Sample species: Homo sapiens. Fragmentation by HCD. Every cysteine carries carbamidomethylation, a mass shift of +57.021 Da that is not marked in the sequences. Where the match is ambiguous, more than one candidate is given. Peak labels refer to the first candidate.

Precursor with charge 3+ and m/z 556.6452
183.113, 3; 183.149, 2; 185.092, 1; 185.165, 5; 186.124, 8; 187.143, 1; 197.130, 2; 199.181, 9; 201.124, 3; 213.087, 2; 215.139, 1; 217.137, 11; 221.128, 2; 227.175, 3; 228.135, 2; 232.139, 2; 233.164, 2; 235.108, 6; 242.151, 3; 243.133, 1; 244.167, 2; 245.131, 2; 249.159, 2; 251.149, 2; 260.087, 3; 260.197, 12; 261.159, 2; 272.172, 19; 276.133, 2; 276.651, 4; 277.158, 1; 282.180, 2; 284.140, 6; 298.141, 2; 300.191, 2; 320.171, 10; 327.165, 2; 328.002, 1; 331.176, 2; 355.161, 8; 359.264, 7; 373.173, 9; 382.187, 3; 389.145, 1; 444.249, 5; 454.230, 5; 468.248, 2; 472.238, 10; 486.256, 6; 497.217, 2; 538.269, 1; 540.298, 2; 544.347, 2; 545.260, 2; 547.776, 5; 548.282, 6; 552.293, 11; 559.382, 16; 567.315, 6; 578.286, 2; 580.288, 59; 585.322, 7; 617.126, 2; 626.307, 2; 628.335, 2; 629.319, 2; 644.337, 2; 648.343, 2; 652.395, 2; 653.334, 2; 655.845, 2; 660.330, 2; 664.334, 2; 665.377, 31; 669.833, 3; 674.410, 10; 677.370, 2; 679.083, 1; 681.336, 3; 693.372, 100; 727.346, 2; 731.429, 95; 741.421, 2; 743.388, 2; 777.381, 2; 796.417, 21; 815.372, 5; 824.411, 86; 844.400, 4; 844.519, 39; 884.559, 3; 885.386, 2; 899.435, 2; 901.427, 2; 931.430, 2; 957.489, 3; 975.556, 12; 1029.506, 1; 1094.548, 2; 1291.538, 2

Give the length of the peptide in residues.
Length: 14 residues.

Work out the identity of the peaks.
y2 at 260.197; y3 at 359.264; y5 at 559.382; y6 at 674.410; y7 at 731.429; y8 at 844.519; y9 at 975.556; b2 at 320.171; b4 at 580.288; b5 at 693.372; b6 at 824.411; a4 at 552.293; a5 at 665.377; a6 at 796.417; internal SL-H2O at 183.113; internal SL at 201.124; internal LM-CO at 217.137; internal LM at 245.131; internal GDS at 260.087; internal SLV-H2O at 282.180; internal SLV at 300.191; internal LGDS at 373.173

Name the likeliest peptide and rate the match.
RYPYLMLGDSLVLK
Reliability: very strong, 99%
Next best: none in contention

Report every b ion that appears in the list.
b2, b4, b5 and b6.

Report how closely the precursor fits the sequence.
Referenced to the computed m/z of 556.6445, the error is +1.3 ppm.

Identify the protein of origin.
Protein O-glucosyltransferase 3 (POGLUT3, Q7Z4H8), residues 381 to 394.